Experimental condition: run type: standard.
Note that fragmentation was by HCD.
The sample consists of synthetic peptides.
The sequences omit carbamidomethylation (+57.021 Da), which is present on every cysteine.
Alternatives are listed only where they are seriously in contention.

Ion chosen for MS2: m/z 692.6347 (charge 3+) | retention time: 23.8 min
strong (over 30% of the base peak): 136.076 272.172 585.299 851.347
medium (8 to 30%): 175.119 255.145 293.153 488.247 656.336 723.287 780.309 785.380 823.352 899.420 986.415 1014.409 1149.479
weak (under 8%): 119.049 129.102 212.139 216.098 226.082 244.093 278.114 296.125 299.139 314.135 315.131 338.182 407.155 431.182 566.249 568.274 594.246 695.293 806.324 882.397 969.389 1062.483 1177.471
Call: RNCYEGAYYNEAPSEPR
P(correct): 0.99
Modifications: only the fixed ones
Elemental formula: C88H126N26O31S
Monoisotopic mass: 2074.8803 Da
Error: +0.9 ppm
Explained intensity: 95%
Backbone bonds with an ion: 13 of 16
Order taken from the database: R1-C3, S14-E15
Annotation: 136.076 imm Y; 175.119 y1+; 216.098 int. NE-CO; 226.082 int. NE-H2O; 244.093 int. NE; 255.145 y2-NH3+; 272.172 y2+; 278.114 int. YN; 293.153 y5++; 296.125 int. PSE-H2O; 314.135 int. PSE; 315.131 int. NEA; 407.155 int. YNE; 431.182 b3+; 488.247 y4+; 566.249 a4+; 568.274 y5-NH3+; 585.299 y5+; 594.246 b4+; 656.336 y6+; 695.293 a5+; 723.287 b5+; 780.309 b6+; 785.380 y7+; 823.352 y14++; 851.347 b7+; 882.397 y8-NH3+; 899.420 y8+; 986.415 a8+; 1014.409 b8+; 1062.483 y9+; 1149.479 a9+; 1177.471 b9+